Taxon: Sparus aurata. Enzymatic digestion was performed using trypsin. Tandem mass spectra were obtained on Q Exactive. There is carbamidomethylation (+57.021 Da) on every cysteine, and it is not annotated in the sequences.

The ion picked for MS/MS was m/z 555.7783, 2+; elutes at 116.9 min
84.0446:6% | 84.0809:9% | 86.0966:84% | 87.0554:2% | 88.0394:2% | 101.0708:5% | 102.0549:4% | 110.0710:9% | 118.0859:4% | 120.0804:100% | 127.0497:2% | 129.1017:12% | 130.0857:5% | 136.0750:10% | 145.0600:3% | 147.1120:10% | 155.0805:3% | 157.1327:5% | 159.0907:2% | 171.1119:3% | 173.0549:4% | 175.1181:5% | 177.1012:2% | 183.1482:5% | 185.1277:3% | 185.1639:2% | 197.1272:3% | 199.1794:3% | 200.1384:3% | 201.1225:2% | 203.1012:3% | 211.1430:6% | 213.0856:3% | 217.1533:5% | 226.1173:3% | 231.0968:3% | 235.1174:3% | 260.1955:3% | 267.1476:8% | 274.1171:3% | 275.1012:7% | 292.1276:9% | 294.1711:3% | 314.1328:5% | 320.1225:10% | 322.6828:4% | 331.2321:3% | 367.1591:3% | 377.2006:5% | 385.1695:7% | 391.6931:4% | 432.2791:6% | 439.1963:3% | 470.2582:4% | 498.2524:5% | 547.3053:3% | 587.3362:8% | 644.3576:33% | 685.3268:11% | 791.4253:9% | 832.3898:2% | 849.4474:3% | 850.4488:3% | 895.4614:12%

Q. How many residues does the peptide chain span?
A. 10 amino acid residues.

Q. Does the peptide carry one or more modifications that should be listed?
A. No modification to report.

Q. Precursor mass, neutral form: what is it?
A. Evaluating 2 × (m/z − 1.00728) gives 1109.542 Da.

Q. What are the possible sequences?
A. DGFFPDTALK, 0.99

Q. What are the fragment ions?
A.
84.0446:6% ? | 84.0809:9% immonium K-17 | 86.0966:84% immonium L/I | 87.0554:2% ? | 88.0394:2% a(1) | 101.0708:5% ? | 102.0549:4% ? | 110.0710:9% ? | 118.0859:4% ? | 120.0804:100% immonium F | 127.0497:2% ? | 129.1017:12% y(1)-18 | 130.0857:5% y(1)-17 | 136.0750:10% ? | 145.0600:3% a(2) | 147.1120:10% y(1) | 155.0805:3% ? | 157.1327:5% internal AL-28 | 159.0907:2% ? | 171.1119:3% ? | 173.0549:4% b(2) | 175.1181:5% ? | 177.1012:2% ? | 183.1482:5% ? | 185.1277:3% internal AL | 185.1639:2% ? | 197.1272:3% ? | 199.1794:3% ? | 200.1384:3% ? | 201.1225:2% ? | 203.1012:3% ? | 211.1430:6% ? | 213.0856:3% internal PD | 217.1533:5% ? | 226.1173:3% ? | 231.0968:3% ? | 235.1174:3% ? | 260.1955:3% y(2) | 267.1476:8% ? | 274.1171:3% ? | 275.1012:7% ? | 292.1276:9% a(3) | 294.1711:3% ? | 314.1328:5% internal PDT | 320.1225:10% b(3) | 322.6828:4% y(6)(2+) | 331.2321:3% y(3) | 367.1591:3% ? | 377.2006:5% ? | 385.1695:7% internal PDTA | 391.6931:4% ? | 432.2791:6% y(4) | 439.1963:3% ? | 470.2582:4% ? | 498.2524:5% internal PDTAL | 547.3053:3% y(5) | 587.3362:8% ? | 644.3576:33% y(6) | 685.3268:11% ? | 791.4253:9% y(7) | 832.3898:2% ? | 849.4474:3% ? | 850.4488:3% ? | 895.4614:12% ?

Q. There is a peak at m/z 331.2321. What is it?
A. The ion at m/z 331.2321 is y(3), corresponding to the last 3 residues (ALK), charge 1+.

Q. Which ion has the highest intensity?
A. The peak at m/z 120.0804 belongs to immonium F, i.e. the immonium ion of phenylalanine.

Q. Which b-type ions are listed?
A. b2 and b3.